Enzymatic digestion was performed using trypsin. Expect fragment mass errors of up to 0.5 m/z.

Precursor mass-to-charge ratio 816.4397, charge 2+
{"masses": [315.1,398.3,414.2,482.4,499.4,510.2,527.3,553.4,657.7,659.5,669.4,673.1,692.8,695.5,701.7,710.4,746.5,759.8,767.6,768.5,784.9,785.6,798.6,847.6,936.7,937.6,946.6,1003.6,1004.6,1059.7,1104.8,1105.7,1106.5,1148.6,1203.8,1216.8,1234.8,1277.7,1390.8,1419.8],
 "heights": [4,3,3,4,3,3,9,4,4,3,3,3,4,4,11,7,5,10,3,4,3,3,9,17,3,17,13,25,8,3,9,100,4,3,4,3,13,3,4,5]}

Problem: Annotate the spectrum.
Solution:
937.6 y(8)
1105.7 y(10)
553.4 y(10)++
1234.8 y(11)
1419.8 y(13)
710.4 y(13)++
759.8 y(14)++
398.3 b(4)
527.3 b(5)
695.5 b(7)
1148.6 b(11)
1277.7 b(12)
1390.8 b(13)
1216.8 y(11)-H2O
673.1 y(12)-H2O++
701.7 y(13)-H2O++
510.2 b(5)-NH3
499.4 a(5)
1106.5 y(10) isotope

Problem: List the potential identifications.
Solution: IVGQEPAPNLEEISK[+8.0142] (confident)

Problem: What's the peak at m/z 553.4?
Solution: It is y(10)++ at m/z 553.4: the last 10 residues (PAPNLEEISK), charge 2+.

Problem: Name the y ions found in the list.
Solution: y8, y10, y11, y13 and y14.

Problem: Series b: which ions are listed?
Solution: b4, b5, b7, b11, b12 and b13.